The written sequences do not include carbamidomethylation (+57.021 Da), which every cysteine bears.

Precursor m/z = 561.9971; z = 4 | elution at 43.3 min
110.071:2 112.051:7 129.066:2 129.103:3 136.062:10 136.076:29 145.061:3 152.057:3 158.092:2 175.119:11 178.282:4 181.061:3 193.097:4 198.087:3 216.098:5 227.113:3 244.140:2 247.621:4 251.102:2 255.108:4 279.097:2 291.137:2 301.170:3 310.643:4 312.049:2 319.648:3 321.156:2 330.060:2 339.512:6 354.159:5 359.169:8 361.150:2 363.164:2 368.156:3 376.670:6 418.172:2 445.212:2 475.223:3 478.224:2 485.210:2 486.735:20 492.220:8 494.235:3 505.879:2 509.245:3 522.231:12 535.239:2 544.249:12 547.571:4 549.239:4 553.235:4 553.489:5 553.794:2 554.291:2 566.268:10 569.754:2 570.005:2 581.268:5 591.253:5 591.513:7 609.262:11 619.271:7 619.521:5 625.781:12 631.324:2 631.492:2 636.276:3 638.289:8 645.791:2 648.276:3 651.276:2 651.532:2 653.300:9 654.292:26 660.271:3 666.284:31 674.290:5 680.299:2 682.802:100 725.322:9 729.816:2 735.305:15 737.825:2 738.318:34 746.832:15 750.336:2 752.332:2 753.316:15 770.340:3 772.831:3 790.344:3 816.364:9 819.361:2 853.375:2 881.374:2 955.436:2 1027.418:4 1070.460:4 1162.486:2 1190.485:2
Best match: SRDYSGSQGGYDRYSGGNYR - 99%
Calculated monoisotopic mass: 2243.9580 Da | Precursor mass error: +0.6 ppm | Intensity explained: 75% | Bonds covered: 16 of 19 | From protein: RNA-binding protein 3 (Rbm3, O89086) | Position in protein: 129-148
Explained peaks:
175.119 → y1
509.245 → y4
566.268 → y5
653.300 → y6
816.364 → y7
486.735 → y8++
544.249 → y9++
625.781 → y10++
654.292 → y11++
682.802 → y12++
746.832 → y13++
790.344 → y14++
244.140 → b2
359.169 → b3
522.231 → b4
609.262 → b5
666.284 → b6
753.316 → b7
881.374 → b8
158.092 → y1-NH3
321.156 → y2-NH3
492.220 → y4-NH3
549.239 → y5-NH3
636.276 → y6-NH3
955.436 → y8-NH3
478.224 → y8-NH3++
1070.460 → y9-NH3
535.239 → y9-H2O++
674.290 → y12-NH3++
737.825 → y13-H2O++
738.318 → y13-NH3++
853.375 → y16-H2O++
227.113 → b2-NH3
591.253 → b5-H2O
648.276 → b6-H2O
735.305 → b7-H2O
368.156 → b7-H2O++
1027.418 → b19-NH3++
494.235 → a4
581.268 → a5
638.289 → a6
725.322 → a7
145.061 → int(SG)
198.087 → int(SQ-H2O)
216.098 → int(SQ)
251.102 → int(YS)
279.097 → int(DY)
136.076 → imm(Y)

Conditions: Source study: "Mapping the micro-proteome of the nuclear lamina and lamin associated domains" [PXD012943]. The biological source of the sample is Mus musculus. Protein digestion was performed with trypsin. The mass spectrometer used was LTQ Orbitrap, with HCD as the fragmentation method.